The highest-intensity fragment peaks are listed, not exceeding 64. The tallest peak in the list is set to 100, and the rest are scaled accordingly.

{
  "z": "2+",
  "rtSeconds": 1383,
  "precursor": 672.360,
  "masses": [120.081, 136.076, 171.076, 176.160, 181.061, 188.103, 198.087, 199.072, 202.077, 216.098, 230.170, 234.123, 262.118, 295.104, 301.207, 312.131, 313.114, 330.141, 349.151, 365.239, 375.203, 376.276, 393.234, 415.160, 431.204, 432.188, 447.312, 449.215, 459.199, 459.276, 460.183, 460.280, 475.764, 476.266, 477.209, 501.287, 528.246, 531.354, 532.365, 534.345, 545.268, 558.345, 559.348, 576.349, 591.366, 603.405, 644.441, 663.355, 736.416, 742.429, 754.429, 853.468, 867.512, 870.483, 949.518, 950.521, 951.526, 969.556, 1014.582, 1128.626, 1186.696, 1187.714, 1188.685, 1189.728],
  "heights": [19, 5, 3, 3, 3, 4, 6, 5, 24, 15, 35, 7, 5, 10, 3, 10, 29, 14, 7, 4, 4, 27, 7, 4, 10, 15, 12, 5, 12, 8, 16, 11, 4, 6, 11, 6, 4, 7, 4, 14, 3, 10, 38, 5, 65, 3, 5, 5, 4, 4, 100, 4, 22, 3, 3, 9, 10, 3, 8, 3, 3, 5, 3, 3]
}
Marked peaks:
| m/z | ion |
|---|---|
| 376.276 | y1+ +K(tmt) |
| 447.312 | y2+ +A |
| 534.345 | y3+ +S |
| 591.366 | y4+ +G |
| 754.429 | y5+ +Y |
| 867.512 | y6+ +I |
| 1014.582 | y7+ +F |
| 1128.626 | y8+ +N |
| 216.098 | b2+ +QS |
| 330.141 | b3+ +N |
| 477.209 | b4+ +F |
| 736.416 | y5-H2O+ |
| 198.087 | b2-H2O+ |
| 199.072 | b2-NH3+ |
| 312.131 | b3-H2O+ |
| 313.114 | b3-NH3+ |
| 459.199 | b4-H2O+ |
| 460.183 | b4-NH3+ |
| 188.103 | a2+ |
| 449.215 | a4+ |
| 663.355 | precursor-H2O++ |
| 234.123 | NF-CO internal |
| 262.118 | NF internal |
| 349.151 | SNF internal |
| 375.203 | NFI internal |
| 120.081 | imm F |
| 136.076 | imm Y |
| 230.170 | cleaved tag |
Proposed peptides:
#1 QSNFIYGSAK(tmt) (confidence 0.99)
Modified residues: a TMT 6/10/11-plex tag on K10
Formula: C58[13C]4H95N14[15N]O18
Theoretical neutral mass: 1342.7084 Da
Intensity explained: 65%
Bond coverage: 8 of 9
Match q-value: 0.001
Observed mass: 1342.705 Da

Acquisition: Source organism: Chryseobacterium sp. P567. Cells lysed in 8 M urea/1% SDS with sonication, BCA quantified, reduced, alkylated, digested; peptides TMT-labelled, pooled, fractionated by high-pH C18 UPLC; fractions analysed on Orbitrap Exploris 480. The sample: strain: WX1; material: cells; time: 24 h; medium: doxycycline degradation medium. Cleavage enzyme: trypsin. The peptide ions were fragmented by HCD; the mass spectrometer was Orbitrap Exploris 480.